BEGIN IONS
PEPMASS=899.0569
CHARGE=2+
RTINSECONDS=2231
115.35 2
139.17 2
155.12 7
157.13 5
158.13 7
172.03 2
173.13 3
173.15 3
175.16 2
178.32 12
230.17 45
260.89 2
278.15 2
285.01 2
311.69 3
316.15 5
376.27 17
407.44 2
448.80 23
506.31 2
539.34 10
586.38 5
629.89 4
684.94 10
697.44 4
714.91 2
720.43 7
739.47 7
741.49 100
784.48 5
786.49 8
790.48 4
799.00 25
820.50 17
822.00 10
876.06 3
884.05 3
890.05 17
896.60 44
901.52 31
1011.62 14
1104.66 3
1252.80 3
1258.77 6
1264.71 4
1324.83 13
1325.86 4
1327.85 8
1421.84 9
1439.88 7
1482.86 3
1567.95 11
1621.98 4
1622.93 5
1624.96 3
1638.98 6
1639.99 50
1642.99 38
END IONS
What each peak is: y1 376.27; y2 539.34; y3 896.60; y4 1011.62; y4++ 506.31; y5++ 684.94; y6++ 741.49; y7++ 799.00; b3 316.15; b5 786.49; b6 901.52; b7 1258.77; b7++ 629.89; b8 1421.84; y7-NH3++ 790.48; a2 173.13; precursor-H2O++ 890.05; internal-DLK[+229.1629] 586.38; whole tag 230.17
Possible sequences:
  SIDLK[+229.1629]DK[+229.1629]YK[+229.1629] (99%)
Molecular formula: C74[13C]12H144N15[15N]3O22
Matched intensity: 55%
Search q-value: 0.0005
Protein: 60 kDa heat shock protein, mitochondrial (HSPD1, P10809)
Species: Homo sapiens

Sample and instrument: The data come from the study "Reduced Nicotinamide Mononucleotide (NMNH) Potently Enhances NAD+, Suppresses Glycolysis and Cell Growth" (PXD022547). The sample is from Homo sapiens. The proteins were cleaved with trypsin. MS/MS on Orbitrap Fusion Lumos, fragmentation by HCD.